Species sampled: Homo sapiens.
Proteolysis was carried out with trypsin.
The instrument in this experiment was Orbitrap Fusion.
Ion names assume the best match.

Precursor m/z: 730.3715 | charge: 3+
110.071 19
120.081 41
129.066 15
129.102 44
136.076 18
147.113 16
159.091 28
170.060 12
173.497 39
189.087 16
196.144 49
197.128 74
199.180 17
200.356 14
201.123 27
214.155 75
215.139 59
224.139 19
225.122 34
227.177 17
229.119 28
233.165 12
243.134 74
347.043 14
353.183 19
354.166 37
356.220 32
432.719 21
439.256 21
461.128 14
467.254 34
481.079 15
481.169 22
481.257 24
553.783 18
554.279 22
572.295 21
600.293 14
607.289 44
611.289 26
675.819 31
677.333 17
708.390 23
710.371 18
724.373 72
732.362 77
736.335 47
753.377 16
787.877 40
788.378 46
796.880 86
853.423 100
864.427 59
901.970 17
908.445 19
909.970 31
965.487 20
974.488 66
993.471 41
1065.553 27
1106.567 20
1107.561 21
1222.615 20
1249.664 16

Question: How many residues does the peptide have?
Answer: 18 residues.

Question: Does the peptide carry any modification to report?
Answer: Yes, specifically carboxymethylation on C14.

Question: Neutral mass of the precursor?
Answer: Mass (neutral) 2188.093 Da, computed as (m/z − 1.00728) × 3.

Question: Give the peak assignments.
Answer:
y5 607.289
y6 736.335
y7 864.427
y7 2+ 432.719
y8 993.471
y9 1106.567
y9 2+ 553.783
y10 2+ 611.289
y11 2+ 675.819
y12 2+ 732.362
y13 2+ 796.880
y14 2+ 853.423
y15 2+ 909.970
y16 2+ 974.488
y13-H2O 2+ 787.877
y13-NH3 2+ 788.378
y16-H2O 2+ 965.487
b2-H2O 224.139
b2-NH3 225.122
b3-H2O 353.183
b3-NH3 354.166
b4-NH3 467.254
b6-H2O 708.390
b9-H2O 1065.553
a2 214.155
parent-H2O 3+ 724.373
internal IL-CO 199.180
internal SL 201.123
internal IE-CO 215.139
internal IL 227.177
internal DL 229.119
internal IE 243.134
internal IEI 356.220
y9 2+ 13C 554.279
y9 13C 1107.561

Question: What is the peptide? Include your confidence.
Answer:
#1 QIEILELEDLEKEC[+58.0055]SLAR, 0.99

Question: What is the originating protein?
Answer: Nuclear pore complex protein Nup160 (NUP160, Q12769), residues 1174 to 1191.

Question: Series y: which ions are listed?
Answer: y5, y6, y7, y8, y9, y10, y11, y12, y13, y14, y15 and y16.